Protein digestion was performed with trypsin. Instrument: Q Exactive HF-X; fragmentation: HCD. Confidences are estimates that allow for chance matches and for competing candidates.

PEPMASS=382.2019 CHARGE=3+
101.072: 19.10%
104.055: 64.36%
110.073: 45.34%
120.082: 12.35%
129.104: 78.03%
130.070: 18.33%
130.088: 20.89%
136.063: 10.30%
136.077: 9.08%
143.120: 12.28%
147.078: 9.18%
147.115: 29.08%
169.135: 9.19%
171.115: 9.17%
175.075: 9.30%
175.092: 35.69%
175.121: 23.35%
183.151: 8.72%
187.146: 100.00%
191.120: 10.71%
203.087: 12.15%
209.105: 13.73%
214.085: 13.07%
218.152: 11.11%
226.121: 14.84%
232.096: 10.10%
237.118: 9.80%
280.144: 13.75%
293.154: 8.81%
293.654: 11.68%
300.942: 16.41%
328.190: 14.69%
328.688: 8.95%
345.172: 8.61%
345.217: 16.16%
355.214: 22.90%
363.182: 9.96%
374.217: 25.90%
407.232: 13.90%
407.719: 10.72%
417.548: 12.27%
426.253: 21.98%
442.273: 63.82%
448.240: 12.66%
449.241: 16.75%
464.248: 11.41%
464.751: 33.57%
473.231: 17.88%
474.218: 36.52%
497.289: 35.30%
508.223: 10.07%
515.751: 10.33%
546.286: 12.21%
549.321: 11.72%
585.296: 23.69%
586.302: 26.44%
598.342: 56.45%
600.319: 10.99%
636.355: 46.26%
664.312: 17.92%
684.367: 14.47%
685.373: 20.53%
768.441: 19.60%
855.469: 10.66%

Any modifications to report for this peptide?
None.

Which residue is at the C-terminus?
Lysine, symbol K.

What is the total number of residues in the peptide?
The peptide has 12 residues.

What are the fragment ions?
147.115 y1; 218.152 y2; 355.214 y3; 426.253 y4; 497.289 y5; 598.342 y6; 768.441 y8; 855.469 y9; 203.087 b2; 129.104 y1-H2O; 130.088 y1-NH3; 175.092 a2; 214.085 internal-SSG-H2O; 232.096 internal-SSG; 280.144 internal-AAH; 104.055 imm(M); 110.073 imm(H)

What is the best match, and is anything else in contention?
MASSGLTAAHAK [very high]

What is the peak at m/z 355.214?
For m/z 355.214, the assignment is y3: the last 3 residues (HAK), charge 1+.

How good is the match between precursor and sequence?
The theoretical value, m/z 382.1975, yields a relative error of +11.5 ppm.

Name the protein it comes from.
FAD-dependent oxidoreductase (KII88_06195, A0AB35G018, Leuconostoc gelidum), residues 336 to 347.